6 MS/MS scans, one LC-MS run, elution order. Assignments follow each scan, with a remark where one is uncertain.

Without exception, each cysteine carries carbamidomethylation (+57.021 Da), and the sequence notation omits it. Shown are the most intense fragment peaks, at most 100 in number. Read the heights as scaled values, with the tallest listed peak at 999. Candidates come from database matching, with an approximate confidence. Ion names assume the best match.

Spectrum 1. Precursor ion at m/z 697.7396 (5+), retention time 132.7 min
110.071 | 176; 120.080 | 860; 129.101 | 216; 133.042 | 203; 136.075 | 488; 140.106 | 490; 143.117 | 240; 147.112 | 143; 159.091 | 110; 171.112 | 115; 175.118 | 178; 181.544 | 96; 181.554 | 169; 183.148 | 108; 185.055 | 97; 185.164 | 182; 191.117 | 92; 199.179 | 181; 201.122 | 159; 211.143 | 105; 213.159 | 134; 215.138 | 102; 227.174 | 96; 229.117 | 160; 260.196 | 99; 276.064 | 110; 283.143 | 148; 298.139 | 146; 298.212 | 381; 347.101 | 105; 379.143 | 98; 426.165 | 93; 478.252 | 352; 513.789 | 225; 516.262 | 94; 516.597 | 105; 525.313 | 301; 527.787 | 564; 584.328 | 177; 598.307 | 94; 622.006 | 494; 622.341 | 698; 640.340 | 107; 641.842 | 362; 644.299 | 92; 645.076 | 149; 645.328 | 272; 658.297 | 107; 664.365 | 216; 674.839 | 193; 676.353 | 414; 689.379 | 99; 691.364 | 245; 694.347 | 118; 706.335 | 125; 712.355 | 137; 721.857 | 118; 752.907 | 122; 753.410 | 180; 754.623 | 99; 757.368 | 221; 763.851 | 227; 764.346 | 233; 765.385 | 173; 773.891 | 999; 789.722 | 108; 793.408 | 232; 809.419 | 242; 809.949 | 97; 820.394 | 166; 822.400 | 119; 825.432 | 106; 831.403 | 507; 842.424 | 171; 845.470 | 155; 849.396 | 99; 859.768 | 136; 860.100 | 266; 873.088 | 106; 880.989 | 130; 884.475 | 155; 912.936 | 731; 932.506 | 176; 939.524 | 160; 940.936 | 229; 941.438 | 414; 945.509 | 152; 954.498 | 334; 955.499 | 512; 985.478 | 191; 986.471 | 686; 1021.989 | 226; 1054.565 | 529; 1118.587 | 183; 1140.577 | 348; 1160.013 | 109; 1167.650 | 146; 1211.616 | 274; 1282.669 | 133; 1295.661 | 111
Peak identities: 110.071 (immonium H), 120.080 (immonium F), 129.101 (y1-H2O), 133.042 (immonium C(cam)), 136.075 (immonium Y), 143.117 (int(AV-CO)), 147.112 (y1), 159.091 (immonium W), 171.112 (int(AV)), 185.164 (int(VL-CO)), 201.122 (int(LD-CO)), 213.159 (int(VL)), 229.117 (int(LD)), 260.196 (y2), 276.064 (int(DC)), 298.212 (b2), 347.101 (int(DCA)), 379.143 (int(CAF)), 426.165 (int(FYD)), 478.252 (b8^2+), 516.262 (y14^3+), 516.597 (y14^3+ iso1), 525.313 (y4), 527.787 (b9^2+), 584.328 (b10^2+), 640.340 (y5), 641.842 (b11^2+), 674.839 (y12^2+), 721.857 (b12^2+), 773.891 (y14^2+), 822.400 (b14-NH3^2+), 831.403 (y15^2+), 912.936 (y16^2+), 954.498 (y9), 955.499 (b8), 986.471 (y17^2+), 1021.989 (y18^2+), 1054.565 (b9), 1140.577 (y10), 1167.650 (b10), 1211.616 (y11), 1282.669 (b11)
Candidate sequences:
1) LK[Propionyl]YQHTGAVLDCAFYDPTHAWSGGLDHQLK 75%

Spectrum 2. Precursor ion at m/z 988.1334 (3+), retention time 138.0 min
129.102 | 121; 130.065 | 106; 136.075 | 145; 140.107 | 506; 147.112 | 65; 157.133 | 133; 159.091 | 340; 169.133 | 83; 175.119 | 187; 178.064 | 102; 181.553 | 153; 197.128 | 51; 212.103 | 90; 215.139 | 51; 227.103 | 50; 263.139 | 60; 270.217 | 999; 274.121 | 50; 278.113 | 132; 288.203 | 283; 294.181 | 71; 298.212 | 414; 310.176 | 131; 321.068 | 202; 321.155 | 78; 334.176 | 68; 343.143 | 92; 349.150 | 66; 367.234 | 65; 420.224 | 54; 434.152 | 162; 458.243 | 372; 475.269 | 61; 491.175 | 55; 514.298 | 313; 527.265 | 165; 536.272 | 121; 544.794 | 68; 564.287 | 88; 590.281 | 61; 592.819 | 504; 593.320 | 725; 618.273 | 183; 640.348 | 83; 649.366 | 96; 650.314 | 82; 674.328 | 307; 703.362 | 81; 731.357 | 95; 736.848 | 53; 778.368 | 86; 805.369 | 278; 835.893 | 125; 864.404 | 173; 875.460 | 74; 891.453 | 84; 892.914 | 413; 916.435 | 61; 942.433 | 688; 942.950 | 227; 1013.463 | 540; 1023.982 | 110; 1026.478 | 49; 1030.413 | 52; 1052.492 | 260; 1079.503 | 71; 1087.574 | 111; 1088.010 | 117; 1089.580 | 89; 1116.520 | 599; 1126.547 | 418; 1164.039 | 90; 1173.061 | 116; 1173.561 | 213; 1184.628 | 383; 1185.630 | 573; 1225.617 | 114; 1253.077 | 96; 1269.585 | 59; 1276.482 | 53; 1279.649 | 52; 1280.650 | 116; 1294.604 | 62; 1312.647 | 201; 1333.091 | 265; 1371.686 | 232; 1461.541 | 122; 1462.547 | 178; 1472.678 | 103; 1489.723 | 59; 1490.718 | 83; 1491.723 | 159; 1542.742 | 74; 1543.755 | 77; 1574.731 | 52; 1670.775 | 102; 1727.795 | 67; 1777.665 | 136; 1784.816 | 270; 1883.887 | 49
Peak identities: 136.075 (immonium Y), 157.133 (a1), 175.119 (y1), 212.103 (int(GGP)), 227.103 (int(PE)), 263.139 (int(YV)), 270.217 (a2), 274.121 (int(IC)), 288.203 (y2), 298.212 (b2), 321.068 (int(CC)), 349.150 (int(GAGY)), 434.152 (int(ICC)), 458.243 (b3), 491.175 (int(CCIG)), 514.298 (y4), 590.281 (a4), 618.273 (b4), 674.328 (y5), 703.362 (a5), 731.357 (b5), 736.848 (y12^2+), 778.368 (y13-H2O^2+), 805.369 (y6), 835.893 (y14^2+), 864.404 (y15^2+), 892.914 (y16^2+), 916.435 (b8), 942.433 (y7), 1013.463 (y8), 1023.982 (y18^2+), 1052.492 (y19^2+), 1079.503 (b9), 1088.010 (y20^2+), 1116.520 (y21^2+), 1126.547 (y9), 1173.061 (y22^2+), 1173.561 (y22^2+ iso1), 1225.617 (y10), 1253.077 (y23^2+), 1312.647 (y11), 1333.091 (y24^2+), 1472.678 (y12), 1490.718 (b14), 1670.775 (y14), 1727.795 (y15), 1784.816 (y16), 1883.887 (y17)
Candidate sequences:
1) K[Propionyl]ICCIGAGYVGGPTCSVIAHMCPEIR 90%
Modified residues: propionylation on K1 | Error: -0.3 ppm | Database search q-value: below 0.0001 | Source protein: UDP-glucose 6-dehydrogenase (UGDH, O60701) | Residues the ladder does not order: K1-I2, P13-T14, P23-E24

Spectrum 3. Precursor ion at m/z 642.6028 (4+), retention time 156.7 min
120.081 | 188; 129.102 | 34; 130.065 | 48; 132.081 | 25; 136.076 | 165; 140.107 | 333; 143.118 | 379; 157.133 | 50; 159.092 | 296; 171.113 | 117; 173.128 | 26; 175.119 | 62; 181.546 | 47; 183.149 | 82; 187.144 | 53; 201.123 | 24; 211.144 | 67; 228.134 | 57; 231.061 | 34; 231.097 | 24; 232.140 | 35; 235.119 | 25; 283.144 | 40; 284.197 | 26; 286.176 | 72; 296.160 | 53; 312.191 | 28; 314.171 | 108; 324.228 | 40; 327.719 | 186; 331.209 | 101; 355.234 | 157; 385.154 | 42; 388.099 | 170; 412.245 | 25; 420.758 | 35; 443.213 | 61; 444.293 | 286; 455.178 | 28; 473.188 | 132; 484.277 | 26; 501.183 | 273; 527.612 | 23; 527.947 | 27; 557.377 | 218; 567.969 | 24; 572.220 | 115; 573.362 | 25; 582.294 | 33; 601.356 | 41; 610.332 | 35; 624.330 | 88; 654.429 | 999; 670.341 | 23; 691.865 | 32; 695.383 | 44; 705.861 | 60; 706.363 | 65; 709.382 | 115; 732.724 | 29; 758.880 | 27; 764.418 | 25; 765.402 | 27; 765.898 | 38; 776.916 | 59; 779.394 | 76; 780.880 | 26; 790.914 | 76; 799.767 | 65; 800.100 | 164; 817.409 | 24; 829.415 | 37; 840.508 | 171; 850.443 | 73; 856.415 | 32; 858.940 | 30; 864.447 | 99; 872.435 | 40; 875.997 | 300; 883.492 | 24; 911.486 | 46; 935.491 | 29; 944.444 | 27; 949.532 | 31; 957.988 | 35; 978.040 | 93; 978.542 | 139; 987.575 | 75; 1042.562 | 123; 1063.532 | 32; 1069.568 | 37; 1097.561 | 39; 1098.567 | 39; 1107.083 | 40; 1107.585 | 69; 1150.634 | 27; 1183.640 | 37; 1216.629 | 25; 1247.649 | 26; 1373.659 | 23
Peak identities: 120.081 (immonium F), 136.076 (immonium Y), 143.118 (a2), 159.092 (immonium W), 171.113 (b2), 175.119 (y1), 183.149 (int(PI-CO)), 211.144 (int(PI)), 232.140 (y2), 235.119 (int(PH)), 284.197 (int(VK[Propionyl])), 286.176 (int(K[Propionyl]E-CO)), 296.160 (int(K[Propionyl]E-H2O)), 314.171 (int(K[Propionyl]E)), 324.228 (int(PLL)), 327.719 (y6^2+), 331.209 (y3), 355.234 (b3), 412.245 (y7-NH3^2+), 420.758 (y7^2+), 443.213 (int(K[Propionyl]EE)), 444.293 (y4), 484.277 (b4), 527.612 (b13^3+), 527.947 (b13^3+ iso1), 557.377 (y5), 601.356 (int(PIRPH)), 654.429 (y6), 670.341 (b6), 695.383 (y17^3+), 709.382 (b12^2+), 764.418 (int(PIRPHY)), 790.914 (b13^2+), 799.767 (y19^3+), 800.100 (y19^3+ iso1), 817.409 (b7), 840.508 (y7), 864.447 (b14^2+), 875.997 (y14^2+), 949.532 (y15^2+), 978.040 (y16^2+), 978.542 (y16^2+ iso1), 987.575 (y8), 1042.562 (y17^2+), 1098.567 (y18-NH3^2+), 1107.083 (y18^2+), 1107.585 (y18^2+ iso1), 1150.634 (y9), 1183.640 (b10)
Candidate sequences:
1) AVK[Propionyl]EEGFPIRPHYFWPLLVGR 90%
Modified residues: propionylation on K3 | Error: -1.1 ppm | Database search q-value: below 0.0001 | Source protein: Leucine-rich PPR motif-containing protein, mitochondrial (LRPPRC, P42704) | Residues the ladder does not order: A1-V2, P8-R10, P11-H12

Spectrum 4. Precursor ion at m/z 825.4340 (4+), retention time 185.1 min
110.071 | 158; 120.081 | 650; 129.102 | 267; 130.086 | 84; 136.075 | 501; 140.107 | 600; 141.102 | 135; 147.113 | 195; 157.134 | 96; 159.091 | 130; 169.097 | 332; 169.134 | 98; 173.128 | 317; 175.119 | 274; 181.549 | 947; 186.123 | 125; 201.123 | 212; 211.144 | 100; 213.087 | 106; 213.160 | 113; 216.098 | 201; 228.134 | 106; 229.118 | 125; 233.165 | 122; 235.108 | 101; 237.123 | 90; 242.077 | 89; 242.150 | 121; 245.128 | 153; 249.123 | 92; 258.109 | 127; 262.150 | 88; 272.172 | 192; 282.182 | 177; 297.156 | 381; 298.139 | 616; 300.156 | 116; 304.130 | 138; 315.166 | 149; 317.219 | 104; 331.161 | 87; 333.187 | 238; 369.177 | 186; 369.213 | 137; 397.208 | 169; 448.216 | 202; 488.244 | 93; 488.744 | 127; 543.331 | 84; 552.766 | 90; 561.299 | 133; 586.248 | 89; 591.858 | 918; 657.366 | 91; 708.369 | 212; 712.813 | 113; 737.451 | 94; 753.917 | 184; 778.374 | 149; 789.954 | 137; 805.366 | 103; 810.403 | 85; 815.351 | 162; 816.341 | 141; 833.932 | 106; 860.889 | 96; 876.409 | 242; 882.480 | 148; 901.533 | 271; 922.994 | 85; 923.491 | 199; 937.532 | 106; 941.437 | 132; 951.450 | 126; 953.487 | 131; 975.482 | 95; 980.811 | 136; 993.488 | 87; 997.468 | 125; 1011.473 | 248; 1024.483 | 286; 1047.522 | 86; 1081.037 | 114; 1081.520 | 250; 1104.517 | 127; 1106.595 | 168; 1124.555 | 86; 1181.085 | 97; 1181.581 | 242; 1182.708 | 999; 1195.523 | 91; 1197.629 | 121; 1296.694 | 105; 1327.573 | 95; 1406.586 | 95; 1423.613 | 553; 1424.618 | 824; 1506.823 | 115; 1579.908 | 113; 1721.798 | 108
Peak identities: 110.071 (immonium H), 120.081 (immonium F), 129.102 (y1-H2O), 130.086 (y1-NH3), 136.075 (immonium Y), 147.113 (y1), 228.134 (b2), 272.172 (y7^3+), 298.139 (int(PAE)), 300.156 (int(AEV)), 315.166 (a3), 317.219 (y3), 369.177 (int(APAE)), 369.213 (int(PK[Propionyl]S)), 397.208 (int(PAEV)), 543.331 (y9^2+), 591.858 (y10^2+), 737.451 (int(PK[Propionyl]SK[Propionyl]AL)), 789.954 (y14^2+), 815.351 (b7), 901.533 (y8), 1011.473 (b9), 1124.555 (b10), 1181.581 (b11), 1182.708 (y10)
Candidate sequences:
1) LNDGHFMPVLGFGTYAPAEVPK[Propionyl]SK[Propionyl]ALEAVK 40%

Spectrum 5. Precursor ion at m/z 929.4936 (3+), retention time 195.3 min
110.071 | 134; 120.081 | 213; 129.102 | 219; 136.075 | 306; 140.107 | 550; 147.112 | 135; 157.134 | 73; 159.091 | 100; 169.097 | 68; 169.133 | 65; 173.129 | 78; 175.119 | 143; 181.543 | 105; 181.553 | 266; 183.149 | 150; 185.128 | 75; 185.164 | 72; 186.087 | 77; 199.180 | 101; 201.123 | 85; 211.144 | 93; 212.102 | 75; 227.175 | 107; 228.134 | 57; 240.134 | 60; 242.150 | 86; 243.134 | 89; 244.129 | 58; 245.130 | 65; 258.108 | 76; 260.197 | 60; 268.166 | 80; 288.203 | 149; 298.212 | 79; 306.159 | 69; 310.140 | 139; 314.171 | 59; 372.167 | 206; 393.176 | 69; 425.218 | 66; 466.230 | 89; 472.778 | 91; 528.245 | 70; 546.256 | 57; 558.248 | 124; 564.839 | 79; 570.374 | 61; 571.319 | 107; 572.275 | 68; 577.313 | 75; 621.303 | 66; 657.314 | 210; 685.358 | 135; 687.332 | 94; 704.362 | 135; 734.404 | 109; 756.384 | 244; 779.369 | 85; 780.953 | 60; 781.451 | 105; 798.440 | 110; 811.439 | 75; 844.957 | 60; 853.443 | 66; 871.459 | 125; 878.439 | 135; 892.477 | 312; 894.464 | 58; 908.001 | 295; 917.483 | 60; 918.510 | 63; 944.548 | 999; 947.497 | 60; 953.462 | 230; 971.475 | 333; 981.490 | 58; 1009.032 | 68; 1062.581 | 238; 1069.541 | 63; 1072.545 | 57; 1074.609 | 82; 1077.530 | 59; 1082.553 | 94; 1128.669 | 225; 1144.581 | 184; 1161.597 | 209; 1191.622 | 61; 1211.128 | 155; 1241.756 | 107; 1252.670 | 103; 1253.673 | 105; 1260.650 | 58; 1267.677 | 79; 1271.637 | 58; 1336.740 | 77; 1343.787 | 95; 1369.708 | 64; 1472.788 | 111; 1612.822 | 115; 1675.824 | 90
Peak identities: 110.071 (immonium H), 129.102 (y1-H2O), 136.075 (immonium Y), 147.112 (y1), 159.091 (immonium W), 260.197 (y2), 310.140 (int(PPD)), 372.167 (b3), 472.778 (y8^2+), 558.248 (b4), 564.839 (y9^2+), 572.275 (int(PLMTE)), 657.314 (b5), 685.358 (int(PLMTEL)), 687.332 (int(PPDTYL)), 756.384 (b6), 908.001 (y15^2+), 944.548 (y8), 953.462 (b8-H2O), 971.475 (b8), 1128.669 (y9), 1241.756 (y10), 1267.677 (y21-NH3^2+)
Candidate sequences:
1) YAHWVVSQPPDTYLK[Propionyl]PLMTELLK picked at isotope +1 90%
Modified residues: propionylation on K15 | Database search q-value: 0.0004 | Source protein: Transportin-1 (TNPO1, Q92973) | Residues the ladder does not order: Y1-H3, S7-Q8, P9-Y13, P16-L21

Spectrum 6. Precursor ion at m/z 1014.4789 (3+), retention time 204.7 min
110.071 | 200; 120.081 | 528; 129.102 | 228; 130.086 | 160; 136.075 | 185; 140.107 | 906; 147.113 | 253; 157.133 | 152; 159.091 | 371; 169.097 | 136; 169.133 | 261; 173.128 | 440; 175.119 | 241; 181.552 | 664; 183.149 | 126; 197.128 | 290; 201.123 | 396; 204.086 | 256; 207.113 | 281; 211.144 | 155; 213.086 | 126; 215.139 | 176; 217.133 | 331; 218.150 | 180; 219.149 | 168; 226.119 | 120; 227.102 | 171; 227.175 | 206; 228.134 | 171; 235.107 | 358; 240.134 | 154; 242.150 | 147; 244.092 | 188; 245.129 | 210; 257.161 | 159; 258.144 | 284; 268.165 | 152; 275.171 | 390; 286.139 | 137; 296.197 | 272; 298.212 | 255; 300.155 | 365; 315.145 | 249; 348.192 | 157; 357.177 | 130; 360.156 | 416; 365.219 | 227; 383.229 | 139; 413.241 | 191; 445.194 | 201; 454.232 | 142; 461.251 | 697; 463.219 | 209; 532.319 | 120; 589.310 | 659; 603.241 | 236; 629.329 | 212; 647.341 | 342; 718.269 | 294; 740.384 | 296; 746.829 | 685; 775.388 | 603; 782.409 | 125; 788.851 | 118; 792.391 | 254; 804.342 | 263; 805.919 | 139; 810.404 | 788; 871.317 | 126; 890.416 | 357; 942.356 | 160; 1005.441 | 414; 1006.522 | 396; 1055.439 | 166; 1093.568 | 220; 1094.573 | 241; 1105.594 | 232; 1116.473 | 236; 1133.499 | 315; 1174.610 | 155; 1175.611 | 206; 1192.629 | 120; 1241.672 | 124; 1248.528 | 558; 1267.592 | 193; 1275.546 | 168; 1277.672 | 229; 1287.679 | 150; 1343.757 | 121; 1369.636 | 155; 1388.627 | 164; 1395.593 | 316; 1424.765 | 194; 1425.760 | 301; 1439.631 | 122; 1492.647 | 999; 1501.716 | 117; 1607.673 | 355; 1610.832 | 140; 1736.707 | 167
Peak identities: 120.081 (immonium F), 129.102 (y1-H2O), 130.086 (y1-NH3), 136.075 (immonium Y), 147.113 (y1), 159.091 (immonium W), 169.133 (int(PV-CO)), 173.128 (int(SI-CO)), 197.128 (int(PV)), 201.123 (int(SI)), 207.113 (a2), 213.086 (int(DP)), 217.133 (int(PF-CO)), 235.107 (b2), 244.092 (int(DQ)), 245.129 (int(PF)), 257.161 (y2-H2O), 258.144 (y2-NH3), 275.171 (y2), 296.197 (int(PVV)), 298.212 (int(IK[Propionyl])), 300.155 (int(K[Propionyl]D)), 315.145 (int(WQ)), 348.192 (b3), 360.156 (int(DPF)), 383.229 (int(PVVS)), 413.241 (int(IK[Propionyl]D)), 445.194 (int(SIED)), 454.232 (b7^2+), 461.251 (y3), 463.219 (int(K[Propionyl]DY)), 532.319 (b4), 589.310 (y5), 603.241 (int(PFDQD)), 629.329 (b5-H2O), 647.341 (b5), 718.269 (int(PFDQDD)), 746.829 (y12^2+), 775.388 (y6), 782.409 (a6), 792.391 (b6-H2O), 804.342 (y13^2+), 810.404 (b6), 890.416 (y7), 1005.441 (y8), 1006.522 (b8), 1105.594 (b9), 1116.473 (y9-NH3), 1133.499 (y9), 1174.610 (b10-H2O), 1175.611 (b10-H2O iso1), 1192.629 (b10), 1248.528 (y10), 1395.593 (y11), 1492.647 (y12), 1607.673 (y13), 1736.707 (y14)
Candidate sequences:
1) SFIK[Propionyl]DYPVVSIEDPFDQDDWGAWQK 90%
Modified residues: propionylation on K4 | Error: +0.6 ppm | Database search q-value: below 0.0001 | Source protein: Alpha-enolase (ENO1, P06733) | Residues the ladder does not order: S1-F2, G21-A22

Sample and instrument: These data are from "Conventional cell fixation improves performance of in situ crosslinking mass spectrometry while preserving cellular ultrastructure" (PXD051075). The study covers Escherichia coli and Homo sapiens. The study tests whether pre-fixing cells with 4% formaldehyde, optionally followed by Triton X-100 permeabilization, preserves cell structure and improves in situ protein labeling and crosslinking for crosslinking mass spectrometry. These runs are monovalent NHS-ester labeling experiments in A549 lung carcinoma cells, comparing live cells with formaldehyde-fixed and fixed plus permeabilized cells, to measure the percent of the proteome labeled. The protease here was trypsin. These are HCD spectra acquired on Orbitrap Eclipse.